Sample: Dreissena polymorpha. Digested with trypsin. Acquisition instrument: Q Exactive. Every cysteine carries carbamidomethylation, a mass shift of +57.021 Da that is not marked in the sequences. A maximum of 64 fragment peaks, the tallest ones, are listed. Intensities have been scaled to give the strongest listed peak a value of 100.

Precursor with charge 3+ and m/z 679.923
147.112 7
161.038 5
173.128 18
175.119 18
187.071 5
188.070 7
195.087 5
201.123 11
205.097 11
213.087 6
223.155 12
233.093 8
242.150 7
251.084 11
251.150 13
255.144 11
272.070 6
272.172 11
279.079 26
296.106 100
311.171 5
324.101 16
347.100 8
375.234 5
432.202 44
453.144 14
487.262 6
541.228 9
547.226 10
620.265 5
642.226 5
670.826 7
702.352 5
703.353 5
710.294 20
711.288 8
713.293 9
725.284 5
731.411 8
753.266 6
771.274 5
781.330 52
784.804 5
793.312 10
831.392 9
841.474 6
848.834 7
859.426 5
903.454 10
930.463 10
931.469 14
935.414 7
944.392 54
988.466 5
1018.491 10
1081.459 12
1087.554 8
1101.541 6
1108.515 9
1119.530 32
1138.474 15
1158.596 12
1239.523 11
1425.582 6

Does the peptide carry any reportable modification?
The answer is no.

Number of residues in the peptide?
16 residues long.

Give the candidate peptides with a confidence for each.
* CYECGETGHYAYDCPR 99%

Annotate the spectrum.
175.119: y1+
272.172: y2+
432.202: y3+
547.226: y4+
710.294: y5+
781.330: y6+
944.392: y7+
1081.459: y8+
541.228: y8++
1138.474: y9+
1239.523: y10+
620.265: y10++
1425.582: y12+
713.293: y12++
793.312: y13++
324.101: b2+
453.144: b3+
255.144: y2-NH3+
784.804: y13-NH3++
848.834: y14-H2O++
296.106: a2+
187.071: internal-GE
195.087: internal-GH
347.100: internal-ECG

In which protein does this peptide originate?
Uncharacterized protein (DPMN_012858, A0A9D4N7S5), residues 112 to 127.

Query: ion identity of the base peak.
Assignment for m/z 296.106: a2+, i.e. the first 2 residues (CY), charge 1+, minus CO.

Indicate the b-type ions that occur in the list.
b2 and b3.

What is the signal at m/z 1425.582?
At m/z 1425.582: y12+, corresponding to the last 12 residues (GETGHYAYDCPR), charge 1+.